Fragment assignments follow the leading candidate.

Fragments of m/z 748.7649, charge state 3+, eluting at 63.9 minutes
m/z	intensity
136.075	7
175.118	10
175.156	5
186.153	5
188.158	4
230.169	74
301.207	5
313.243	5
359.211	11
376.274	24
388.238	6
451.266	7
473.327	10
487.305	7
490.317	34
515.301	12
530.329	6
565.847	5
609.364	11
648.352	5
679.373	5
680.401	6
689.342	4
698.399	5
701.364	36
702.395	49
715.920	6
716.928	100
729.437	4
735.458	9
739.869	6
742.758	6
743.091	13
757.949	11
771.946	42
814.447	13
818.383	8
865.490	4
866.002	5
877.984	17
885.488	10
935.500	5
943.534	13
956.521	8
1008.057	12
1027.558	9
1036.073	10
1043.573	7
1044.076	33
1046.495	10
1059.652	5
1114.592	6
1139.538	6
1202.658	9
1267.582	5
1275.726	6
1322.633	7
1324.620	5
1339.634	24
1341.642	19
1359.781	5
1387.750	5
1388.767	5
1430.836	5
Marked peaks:
230.169	cleaved tag
359.211	b1
376.274	y1
388.238	a2
487.305	a3
490.317	y2
515.301	b3
530.329	y5++
565.847	y6++
609.364	y7++
680.401	y9++
701.364	b5
702.395	y4
715.920	y10++
742.758	p-H2O+++
743.091	p-NH3+++
771.946	b12++
814.447	b6
865.490	y13++
877.984	b14++
885.488	b7
943.534	y15++
956.521	b8
1027.558	b9
1059.652	y5
1114.592	b10
1430.836	y10
Suggested sequence: [TMT6plex]-EGVADIAAASAK[TMT6plex]PDNK[TMT6plex], 99%
Mods: a TMT 6/10/11-plex tag on the N-terminus, a TMT 6/10/11-plex tag on K12 and a TMT 6/10/11-plex tag on K16; Elemental formula: C89[13C]12H169N22[15N]3O31; Cleavages seen: 12 of 15; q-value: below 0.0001; Source protein: Calpastatin (CAST, A0ABI7WUM1); Position in protein: 195-210; Neutral mass: 2243.273 Da; Residues whose order the peaks leave open: G2-V3, A4-D5, P13-D14

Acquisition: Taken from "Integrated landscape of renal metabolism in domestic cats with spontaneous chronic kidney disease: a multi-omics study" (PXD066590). The specimen is from Felis catus. Experimental condition: material: kidney cortex. The sample was digested using trypsin. Spectra were acquired on Orbitrap Fusion Lumos.